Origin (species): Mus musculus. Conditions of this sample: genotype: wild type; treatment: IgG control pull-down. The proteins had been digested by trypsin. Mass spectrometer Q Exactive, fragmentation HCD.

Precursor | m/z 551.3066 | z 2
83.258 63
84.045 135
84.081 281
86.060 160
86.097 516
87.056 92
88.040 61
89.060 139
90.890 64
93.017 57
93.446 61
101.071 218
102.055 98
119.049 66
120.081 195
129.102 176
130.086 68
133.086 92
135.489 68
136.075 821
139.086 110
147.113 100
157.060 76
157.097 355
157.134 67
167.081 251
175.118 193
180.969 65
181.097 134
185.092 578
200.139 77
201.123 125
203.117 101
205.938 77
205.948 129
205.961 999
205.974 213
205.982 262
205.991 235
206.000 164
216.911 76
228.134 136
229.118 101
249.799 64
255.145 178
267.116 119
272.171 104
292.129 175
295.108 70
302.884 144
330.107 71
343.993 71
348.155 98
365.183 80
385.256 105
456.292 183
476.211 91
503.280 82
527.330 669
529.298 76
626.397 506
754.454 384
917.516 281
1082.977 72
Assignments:
ion	m/z
y1 +R	175.118
y2 +P	272.171
y3 +L	385.256
y4 +A	456.292
y5 +A	527.330
y6 +V	626.397
y7 +Q	754.454
y8 +Y	917.516
b2 +[Acetyl]-AA	185.092
b3 +Y	348.155
b4 +Q	476.211
y2-NH3	255.145
b2-H2O	167.081
a1	86.060
a2	157.097
int. QV-CO	200.139
int. QV	228.134
int. YQ	292.129
immonium Q-NH3	84.045
immonium L/I	86.097
immonium Q	101.071
immonium Y	136.075
Interpretation: [Acetyl]-AAYQVAALPR, probability 0.80
Observed mass: 1100.599 Da